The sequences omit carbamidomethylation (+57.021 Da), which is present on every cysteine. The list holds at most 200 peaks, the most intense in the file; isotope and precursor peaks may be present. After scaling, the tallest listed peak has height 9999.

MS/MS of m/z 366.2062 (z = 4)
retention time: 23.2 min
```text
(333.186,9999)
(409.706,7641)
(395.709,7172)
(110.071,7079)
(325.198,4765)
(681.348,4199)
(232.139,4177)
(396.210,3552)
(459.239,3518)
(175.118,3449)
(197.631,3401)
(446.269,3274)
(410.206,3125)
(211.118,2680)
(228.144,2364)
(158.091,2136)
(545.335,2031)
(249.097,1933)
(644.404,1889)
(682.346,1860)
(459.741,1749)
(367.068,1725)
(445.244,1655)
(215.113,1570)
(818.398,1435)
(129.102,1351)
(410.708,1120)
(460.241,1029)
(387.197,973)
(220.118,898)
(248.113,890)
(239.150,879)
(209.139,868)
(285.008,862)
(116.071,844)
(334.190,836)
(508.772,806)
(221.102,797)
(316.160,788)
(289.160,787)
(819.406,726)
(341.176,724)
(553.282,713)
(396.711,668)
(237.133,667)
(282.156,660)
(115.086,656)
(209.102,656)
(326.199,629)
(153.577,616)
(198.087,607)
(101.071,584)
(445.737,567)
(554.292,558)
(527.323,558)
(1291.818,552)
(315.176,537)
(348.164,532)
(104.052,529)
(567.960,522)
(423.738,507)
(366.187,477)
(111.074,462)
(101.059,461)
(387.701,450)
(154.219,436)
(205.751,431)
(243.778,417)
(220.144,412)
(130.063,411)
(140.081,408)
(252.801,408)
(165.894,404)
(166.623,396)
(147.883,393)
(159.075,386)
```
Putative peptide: ARPPMQHVVITGR (confident, 99%)
Modifications: none | Molecular formula: C63H108N22O16S | Protein: corrinoid adenosyltransferase (cobO, A0A0K2GCC1) | Observed mass: 1460.796 Da
Fragment ions: imm(Q) = 101.071, imm(M) = 104.052, imm(H) = 110.071, imm(H) 13C = 111.074, y1-NH3+ = 158.091, int(TG) = 159.075, y1+ = 175.118, int(HV-CO) = 209.139, b2-NH3+ = 211.118, y2-NH3+ = 215.113, b2+ = 228.144, y2+ = 232.139, int(HV) = 237.133, y3-H2O+ = 315.176, y3-NH3+ = 316.160, b3+ = 325.198, b3+ 13C = 326.199, y3+ = 333.186, y3+ 13C = 334.190, b6++ = 341.176, b7++ = 409.706, b7++ 13C = 410.206, b7++ 13C2 = 410.708, y4+ = 446.269, b8++ = 459.239, b8++ 13C = 459.741, b8++ 13C2 = 460.241, b9++ = 508.772, y5-H2O+ = 527.323, y5+ = 545.335, b5+ = 553.282, y6+ = 644.404, b6+ = 681.348, b6+ 13C = 682.346, b7+ = 818.398, b7+ 13C = 819.406

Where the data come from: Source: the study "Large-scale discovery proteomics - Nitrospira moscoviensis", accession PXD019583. Species sampled: Nitrospira moscoviensis. Conditions of this sample: run type: fraction series; strain: M-1; genome: NZ_CP011801.1; material: cells; medium: NOB mineral salts medium with nitrite; setting: membrane bioreactor, steady state; extract: soluble protein fraction, high pH reversed-phase fractionated; fraction: high pH fraction 7. The protease here was trypsin. These spectra were measured on Q Exactive.